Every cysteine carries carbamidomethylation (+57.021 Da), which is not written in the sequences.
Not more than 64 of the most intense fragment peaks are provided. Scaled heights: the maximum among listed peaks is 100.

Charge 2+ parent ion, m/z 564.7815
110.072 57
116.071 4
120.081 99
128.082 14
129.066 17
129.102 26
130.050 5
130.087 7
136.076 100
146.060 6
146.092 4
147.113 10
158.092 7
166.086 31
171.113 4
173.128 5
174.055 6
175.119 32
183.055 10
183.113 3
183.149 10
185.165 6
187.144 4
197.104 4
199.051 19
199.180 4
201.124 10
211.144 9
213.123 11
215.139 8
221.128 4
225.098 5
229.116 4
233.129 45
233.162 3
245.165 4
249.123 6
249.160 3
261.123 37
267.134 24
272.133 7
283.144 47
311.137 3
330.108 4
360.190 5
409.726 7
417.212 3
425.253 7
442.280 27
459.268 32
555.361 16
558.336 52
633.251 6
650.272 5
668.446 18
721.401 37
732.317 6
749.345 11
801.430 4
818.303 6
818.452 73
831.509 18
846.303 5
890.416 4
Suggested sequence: KYEDNVITF [70%]
Observed mass: 1127.548 Da
Annotated peaks: y1 at 166.086 | y2 at 267.134 | b5 at 650.272 | b6 at 749.345 | y2-H2O at 249.123 | b5-NH3 at 633.251 | b6-NH3 at 732.317 | imm F at 120.081 | imm Y at 136.076

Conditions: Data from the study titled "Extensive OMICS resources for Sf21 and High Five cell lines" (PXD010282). The study's record names Spodoptera frugiperda and Trichoplusia ni. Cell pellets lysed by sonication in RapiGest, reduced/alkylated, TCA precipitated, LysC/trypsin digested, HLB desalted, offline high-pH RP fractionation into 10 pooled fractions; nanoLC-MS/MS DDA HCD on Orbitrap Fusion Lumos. Sample details: strain: Sf21; material: cells; extract: tryptic peptides, high pH reversed-phase prefractionated; method: MaxQuant Andromeda peak list, HCD FTMS. Protein cleavage by trypsin. Peaks come from MaxQuant's processed lists, in which most multiply charged fragments are given as 1+.